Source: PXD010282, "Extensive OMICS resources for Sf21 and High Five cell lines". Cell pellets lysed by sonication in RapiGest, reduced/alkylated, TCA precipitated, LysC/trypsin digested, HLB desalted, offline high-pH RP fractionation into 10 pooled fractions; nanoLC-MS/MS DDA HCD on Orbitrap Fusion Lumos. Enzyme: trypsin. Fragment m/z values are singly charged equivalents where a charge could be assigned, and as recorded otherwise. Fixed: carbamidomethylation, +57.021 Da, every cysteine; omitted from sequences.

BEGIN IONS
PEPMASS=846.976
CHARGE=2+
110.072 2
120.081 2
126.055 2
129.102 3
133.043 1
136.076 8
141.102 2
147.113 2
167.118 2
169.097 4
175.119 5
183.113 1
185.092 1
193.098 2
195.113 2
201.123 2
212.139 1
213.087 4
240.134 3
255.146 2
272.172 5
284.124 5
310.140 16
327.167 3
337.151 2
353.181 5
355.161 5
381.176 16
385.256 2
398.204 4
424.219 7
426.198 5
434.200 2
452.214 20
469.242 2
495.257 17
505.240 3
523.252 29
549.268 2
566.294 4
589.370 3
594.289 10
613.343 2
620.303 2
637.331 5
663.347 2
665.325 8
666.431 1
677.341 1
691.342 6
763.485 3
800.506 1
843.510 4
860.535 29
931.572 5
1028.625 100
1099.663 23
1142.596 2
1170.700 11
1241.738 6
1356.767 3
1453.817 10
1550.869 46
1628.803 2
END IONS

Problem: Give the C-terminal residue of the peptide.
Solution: Arginine, symbol R.

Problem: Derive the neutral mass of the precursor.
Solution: Neutral mass: 1691.937 Da; formula: (m/z − 1.00728) × 2.

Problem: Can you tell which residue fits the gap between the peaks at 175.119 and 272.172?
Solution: It works out to 97.053, which fits proline (P) (residue mass 97.053).

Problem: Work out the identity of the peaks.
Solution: 175.119: y1+ | 272.172: y2+ | 385.256: y3+ | 666.431: y6+ | 763.485: y7+ | 860.535: y8+ | 931.572: y9+ | 1028.625: y10+ | 1099.663: y11+ | 1170.700: y12+ | 1241.738: y13+ | 1356.767: y14+ | 1453.817: y15+ | 1550.869: y16+ | 240.134: b3+ | 452.214: b5+ | 523.252: b6+ | 594.289: b7+ | 665.325: b8+ | 255.146: y2-NH3+ | 843.510: y8-NH3+ | 434.200: b5-H2O+ | 505.240: b6-H2O+ | 212.139: a3+ | 424.219: a5+ | 495.257: a6+ | 566.294: a7+ | 637.331: a8+ | 141.102: internal-AP-CO | 167.118: internal-PP-CO | 169.097: internal-AP | 185.092: internal-PD-CO | 195.113: internal-PP | 213.087: internal-PD | 284.124: internal-PDA | 310.140: internal-PPD | 355.161: internal-PDAA | 381.176: internal-APPD | 426.198: internal-PDAAA | 589.370: internal-PPPALL

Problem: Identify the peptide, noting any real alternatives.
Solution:
#1 AAPPDAAAPAPPPALLPR 99%

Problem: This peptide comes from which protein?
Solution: Helicase domino (LOC118266794, A0A9R0F3K4, Spodoptera frugiperda), residues 939 to 956.

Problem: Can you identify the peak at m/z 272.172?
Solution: You are looking at y2+ at m/z 272.172, which corresponds to the last 2 residues (PR), charge 1+.